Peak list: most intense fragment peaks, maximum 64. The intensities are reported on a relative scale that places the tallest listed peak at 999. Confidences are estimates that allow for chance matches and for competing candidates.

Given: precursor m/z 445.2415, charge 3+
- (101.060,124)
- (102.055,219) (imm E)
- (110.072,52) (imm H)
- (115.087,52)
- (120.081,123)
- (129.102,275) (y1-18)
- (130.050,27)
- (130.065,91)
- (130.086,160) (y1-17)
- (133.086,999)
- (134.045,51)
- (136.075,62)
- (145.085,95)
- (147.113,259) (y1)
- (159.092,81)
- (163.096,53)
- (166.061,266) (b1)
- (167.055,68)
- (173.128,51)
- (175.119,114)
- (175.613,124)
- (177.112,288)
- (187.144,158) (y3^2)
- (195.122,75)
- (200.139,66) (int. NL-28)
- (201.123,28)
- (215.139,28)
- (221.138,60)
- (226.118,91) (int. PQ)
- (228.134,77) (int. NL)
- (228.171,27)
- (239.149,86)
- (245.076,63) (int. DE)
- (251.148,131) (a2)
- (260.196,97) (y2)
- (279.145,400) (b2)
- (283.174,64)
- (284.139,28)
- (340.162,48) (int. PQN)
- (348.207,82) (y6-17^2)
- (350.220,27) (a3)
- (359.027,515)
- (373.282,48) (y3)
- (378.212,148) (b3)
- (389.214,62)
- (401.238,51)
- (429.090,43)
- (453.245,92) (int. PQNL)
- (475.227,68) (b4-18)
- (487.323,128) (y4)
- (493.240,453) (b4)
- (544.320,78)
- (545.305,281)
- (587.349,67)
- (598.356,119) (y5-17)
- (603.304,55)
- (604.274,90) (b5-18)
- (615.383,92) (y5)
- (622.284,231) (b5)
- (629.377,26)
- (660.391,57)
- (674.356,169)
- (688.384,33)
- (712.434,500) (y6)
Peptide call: [+27.9949]-HLVDEPQNLIK, probable, 85%
Monoisotopic mass: 1332.7038 Da; Precursor mass error: -0.8 ppm; Intensity explained: 51%; Cleavages seen: 10 of 10; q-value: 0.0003; Source protein: Albumin (ALB, P02769); Residues: 402-412; Species: Bos taurus; Order not shown by the fragments: none

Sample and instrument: Origin (species): Arabidopsis thaliana. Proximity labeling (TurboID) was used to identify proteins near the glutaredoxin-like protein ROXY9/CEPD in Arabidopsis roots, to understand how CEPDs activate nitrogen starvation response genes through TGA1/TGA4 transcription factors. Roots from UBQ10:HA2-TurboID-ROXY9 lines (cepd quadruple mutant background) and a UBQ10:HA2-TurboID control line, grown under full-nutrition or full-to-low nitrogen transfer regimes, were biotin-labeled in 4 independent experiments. Conditions of this sample: strain: Col-0; material: root; treatment: biotin 150 µM, 1 h; extract: streptavidin pull-down of biotinylated proteins. The digestion used trypsin. Measured on Q Exactive HF. The peak lists were processed by MaxQuant, which moves fragments of known charge to their 1+ m/z.